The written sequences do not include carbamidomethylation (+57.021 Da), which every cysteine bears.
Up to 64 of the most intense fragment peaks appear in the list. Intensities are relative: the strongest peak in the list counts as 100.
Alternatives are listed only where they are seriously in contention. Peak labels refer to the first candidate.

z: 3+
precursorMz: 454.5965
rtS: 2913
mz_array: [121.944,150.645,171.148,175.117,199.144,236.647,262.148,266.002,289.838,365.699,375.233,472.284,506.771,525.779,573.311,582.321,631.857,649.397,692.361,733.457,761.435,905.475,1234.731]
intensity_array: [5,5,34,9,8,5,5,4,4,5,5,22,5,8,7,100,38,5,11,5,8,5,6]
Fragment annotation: a2 at 171.148, y1 at 175.117, b2 at 199.144, y4++ at 236.647, y2 at 262.148, y3 at 375.233, y4 at 472.284, y9++ at 525.779, y10-H2O++ at 573.311, y10++ at 582.321, y11++ at 631.857, y8-NH3 at 905.475
Sequence: VVLQLSVEPLSR plus a sodium ion in place of a proton (+21.982 Da), site not determined
Confidence in the match: fairly confident, 90%

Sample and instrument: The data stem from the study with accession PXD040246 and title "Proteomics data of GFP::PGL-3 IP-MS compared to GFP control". The sample under study is from Caenorhabditis elegans. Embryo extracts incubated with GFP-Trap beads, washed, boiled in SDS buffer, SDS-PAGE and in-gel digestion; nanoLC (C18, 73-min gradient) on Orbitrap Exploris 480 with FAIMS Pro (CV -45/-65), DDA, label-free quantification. Experimental condition: material: embryos; treatment: heat stress (26 °C); extract: GFP-Trap immunoprecipitation. The digestion used trypsin. MS2 spectra: HCD, acquired on Orbitrap Exploris 480.